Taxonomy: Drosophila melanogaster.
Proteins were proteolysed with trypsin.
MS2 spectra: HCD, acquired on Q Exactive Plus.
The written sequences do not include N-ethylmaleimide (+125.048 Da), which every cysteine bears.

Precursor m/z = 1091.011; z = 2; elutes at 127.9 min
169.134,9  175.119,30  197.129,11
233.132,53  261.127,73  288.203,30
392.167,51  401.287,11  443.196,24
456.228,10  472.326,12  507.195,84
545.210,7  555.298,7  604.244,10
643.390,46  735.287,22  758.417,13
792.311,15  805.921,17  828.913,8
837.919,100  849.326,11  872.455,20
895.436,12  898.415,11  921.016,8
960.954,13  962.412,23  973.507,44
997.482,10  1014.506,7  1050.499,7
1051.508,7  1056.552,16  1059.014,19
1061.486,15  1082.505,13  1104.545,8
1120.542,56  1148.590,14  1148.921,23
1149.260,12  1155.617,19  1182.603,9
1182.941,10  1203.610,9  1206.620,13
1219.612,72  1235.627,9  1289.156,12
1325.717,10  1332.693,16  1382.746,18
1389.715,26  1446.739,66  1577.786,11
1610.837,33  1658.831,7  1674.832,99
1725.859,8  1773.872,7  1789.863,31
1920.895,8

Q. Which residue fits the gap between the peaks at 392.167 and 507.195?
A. The residue mass of aspartate (D) is 115.027, which matches the gap of 115.028.

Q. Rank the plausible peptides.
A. M[+15.9949]LMDPMGGIVM[+15.9949]TNDGNAILR 99%

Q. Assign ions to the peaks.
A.
- 175.119: y1
- 197.129: b2-CH4SO
- 233.132: a2
- 261.127: b2
- 288.203: y2
- 392.167: b3
- 401.287: y3
- 443.196: b4-CH4SO
- 456.228: int. PMGGI
- 472.326: y4
- 507.195: b4
- 555.298: int. PMGGIV
- 604.244: b5
- 643.390: y6
- 735.287: b6
- 758.417: y7
- 792.311: b7
- 805.921: y16-CH4SO++
- 828.913: y16-H2O++
- 837.919: y16++
- 849.326: b8
- 872.455: y8
- 895.436: y17++
- 898.415: b9-CH4SO
- 960.954: y18++
- 962.412: b9
- 973.507: y9
- 997.482: b10-CH4SO
- 1059.014: p-CH4SO++
- 1061.486: b10
- 1082.505: p-NH3++
- 1120.542: y10
- 1155.617: y11-CH4SO
- 1219.612: y11
- 1325.717: y13-CH4SO
- 1332.693: y12
- 1382.746: y14-CH4SO
- 1389.715: y13
- 1446.739: y14
- 1577.786: y15
- 1610.837: y16-CH4SO
- 1674.832: y16
- 1725.859: y17-CH4SO
- 1789.863: y17
- 1920.895: y18

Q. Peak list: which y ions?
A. y1, y2, y3, y4, y6, y7, y8, y9, y10, y11, y12, y13, y14, y15, y16, y17 and y18.